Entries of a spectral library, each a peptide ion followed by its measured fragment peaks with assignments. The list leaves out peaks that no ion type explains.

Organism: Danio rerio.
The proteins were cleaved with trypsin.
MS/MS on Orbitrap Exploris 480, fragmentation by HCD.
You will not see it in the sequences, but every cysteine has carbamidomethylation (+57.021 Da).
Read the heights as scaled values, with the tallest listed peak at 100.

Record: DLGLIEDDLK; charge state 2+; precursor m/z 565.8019
129.103  14.3 y1-H2O
147.113  7.8 y1
201.123  100.0 a2
229.119  27.6 b2
260.196  9.7 y2
286.141  37.0 b3
473.190  11.8 int(IEDD)
602.258  11.8 y5-NH3
619.298  19.5 y5
732.378  47.2 y6
902.483  59.2 y8
Confidence in the match: 0.99

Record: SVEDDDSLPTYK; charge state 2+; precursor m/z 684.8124
129.102  37.0 y1-H2O
136.076  14.2 immonium Y
147.113  11.6 y1
159.113  100.0 a2
187.108  30.5 b2
310.175  7.4 y2
490.266  6.7 y4-H2O
508.277  57.0 y4
823.419  8.8 y7
1053.473  11.1 y9
1182.524  19.4 y10
Confidence in the match: 0.99

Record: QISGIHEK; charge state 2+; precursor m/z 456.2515
110.071  32.1 immonium H
129.102  100.0 y1-H2O
130.086  27.6 y1-NH3
147.113  37.2 y1
214.155  9.8 a2
258.145  15.1 y2-H2O
276.158  11.5 y2
395.206  4.7 y3-H2O
413.215  9.1 y3
447.736  14.5 parent-NH3++
481.278  4.6 b5-H2O
636.351  9.3 b6
670.354  25.8 y6
Confidence in the match: 0.98

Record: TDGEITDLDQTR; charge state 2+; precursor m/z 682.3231
175.120  5.4 y1
187.072  12.4 int(GE)
189.088  10.0 a2
215.140  5.0 int(IT)
217.082  28.9 b2
243.136  4.1 int(EI)
256.093  4.6 b3-H2O
274.104  21.1 b3
300.156  5.3 int(GEI)
302.099  9.9 int(DGE)
375.153  10.0 a4
385.136  15.0 b4-H2O
403.147  29.5 b4
404.225  12.6 y3
498.219  4.5 b5-H2O
516.233  4.6 b5
519.255  14.5 y4
632.337  29.5 y5
747.364  32.6 y6
830.397  3.9 y7-H2O
848.412  100.0 y7
961.497  46.1 y8
1090.540  8.4 y9
1147.558  20.2 y10
Confidence in the match: 0.99

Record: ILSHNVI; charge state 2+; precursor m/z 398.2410
110.071  54.8 immonium H
132.102  51.5 y1
199.181  100.0 a2
227.175  17.6 b2
283.158  15.5 b5++
320.171  11.6 int(LSH-H2O)
321.132  9.2 int(SHN-H2O)
338.183  18.6 int(LSH)
339.141  66.6 int(SHN)
438.211  60.4 int(SHNV)
452.225  61.7 int(LSHN)
465.247  15.5 y4-NH3
482.274  20.4 y4
551.295  68.8 y5-H2O
552.285  27.5 y5-NH3
565.309  37.2 b5
569.306  50.6 y5
664.381  21.0 b6
682.389  40.5 y6
Confidence in the match: 0.98

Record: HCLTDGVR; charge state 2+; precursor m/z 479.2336
110.071  100.0 immonium H
112.087  3.9 immonium R-NH3
133.044  3.5 immonium C(cam)
157.109  10.3 y1-H2O
158.093  2.5 y1-NH3
175.120  12.1 y1
270.104  3.9 a2
298.097  19.2 b2
331.209  30.1 y3
393.175  3.8 b3-H2O
411.187  2.6 b3
446.240  2.6 y4
470.235  3.0 parent-H2O++
547.285  13.5 y5
627.257  4.5 b5
660.367  36.6 y6
684.286  2.9 b6
820.399  63.4 y7
Confidence in the match: 0.90